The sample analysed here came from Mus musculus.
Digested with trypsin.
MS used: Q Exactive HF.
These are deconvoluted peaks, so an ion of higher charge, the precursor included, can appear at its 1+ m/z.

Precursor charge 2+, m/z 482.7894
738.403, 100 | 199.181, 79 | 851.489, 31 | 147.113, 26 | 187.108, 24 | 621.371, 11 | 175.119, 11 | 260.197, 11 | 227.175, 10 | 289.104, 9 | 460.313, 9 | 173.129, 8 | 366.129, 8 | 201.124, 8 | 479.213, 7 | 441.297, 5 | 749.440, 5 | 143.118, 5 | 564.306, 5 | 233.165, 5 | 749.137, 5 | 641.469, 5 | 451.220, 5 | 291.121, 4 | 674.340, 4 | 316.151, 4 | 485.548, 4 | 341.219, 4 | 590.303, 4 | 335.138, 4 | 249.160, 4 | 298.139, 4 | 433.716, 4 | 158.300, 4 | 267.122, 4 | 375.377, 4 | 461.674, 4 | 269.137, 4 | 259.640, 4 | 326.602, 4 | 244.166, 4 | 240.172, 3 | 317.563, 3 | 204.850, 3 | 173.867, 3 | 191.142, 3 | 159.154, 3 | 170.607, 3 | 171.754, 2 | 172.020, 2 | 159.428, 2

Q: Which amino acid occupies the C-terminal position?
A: Residue: lysine (K).

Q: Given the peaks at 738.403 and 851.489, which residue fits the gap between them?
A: Gap of 113.086 observed, consistent with residue mass 113.084 for leucine or isoleucine (L/I).

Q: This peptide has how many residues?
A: It contains 8 residues.

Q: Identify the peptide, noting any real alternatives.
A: ILYDSLLK 95%

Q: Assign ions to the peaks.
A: 147.113 is y1; 260.197 is y2; 460.313 is y4; 738.403 is y6; 851.489 is y7; 227.175 is b2; 199.181 is a2; 173.129 is int. SL-CO; 201.124 is int. SL; 298.139 is int. DSL-H2O; 316.151 is int. DSL; 366.129 is int. YDS; 479.213 is int. LYDS